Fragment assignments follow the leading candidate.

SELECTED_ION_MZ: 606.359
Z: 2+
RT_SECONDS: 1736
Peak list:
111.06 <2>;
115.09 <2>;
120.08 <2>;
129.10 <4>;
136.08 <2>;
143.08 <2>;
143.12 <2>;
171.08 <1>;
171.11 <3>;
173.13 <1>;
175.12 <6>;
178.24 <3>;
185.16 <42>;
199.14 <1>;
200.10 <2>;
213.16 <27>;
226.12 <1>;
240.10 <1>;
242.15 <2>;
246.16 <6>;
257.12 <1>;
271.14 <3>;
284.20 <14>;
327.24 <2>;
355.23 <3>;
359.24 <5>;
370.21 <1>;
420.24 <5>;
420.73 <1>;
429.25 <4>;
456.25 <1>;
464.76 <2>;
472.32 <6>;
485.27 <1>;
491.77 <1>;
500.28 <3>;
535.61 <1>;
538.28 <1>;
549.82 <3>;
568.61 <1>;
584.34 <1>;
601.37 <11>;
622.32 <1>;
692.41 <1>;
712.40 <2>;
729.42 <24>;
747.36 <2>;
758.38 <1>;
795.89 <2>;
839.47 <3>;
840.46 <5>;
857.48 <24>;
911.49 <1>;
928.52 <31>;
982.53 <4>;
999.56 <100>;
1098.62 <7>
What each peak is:
175.12,y1 +R
246.16,y2 +A
359.24,y3 +L
472.32,y4 +L
601.37,y5 +E
729.42,y6 +Q
857.48,y8 +AG
429.25,y8(2+)
1098.62,y11 +AIG
549.82,y11(2+)
355.23,b4
584.34,y5-NH3
712.40,y6-NH3
839.47,y8-H2O
840.46,y8-NH3
420.24,y8-H2O(2+)
420.73,y8-NH3(2+)
327.24,a4
242.15,internal-AIG
257.12,internal-AGQ
Best hit: LAIGAGQELLAR, 75%; or IGIAQVWLPSK, 10%

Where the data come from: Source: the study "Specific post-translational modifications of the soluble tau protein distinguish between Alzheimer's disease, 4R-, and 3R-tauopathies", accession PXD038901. The sample analysed here came from Homo sapiens. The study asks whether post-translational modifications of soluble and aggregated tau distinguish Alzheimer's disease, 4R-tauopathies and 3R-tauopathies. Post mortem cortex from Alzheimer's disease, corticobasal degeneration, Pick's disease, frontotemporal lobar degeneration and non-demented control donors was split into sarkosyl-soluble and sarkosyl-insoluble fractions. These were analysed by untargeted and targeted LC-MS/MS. Conditions of this sample: material: post mortem brain cortex. The peptides come from proteins digested with trypsin. Setup: Orbitrap Fusion Lumos, HCD.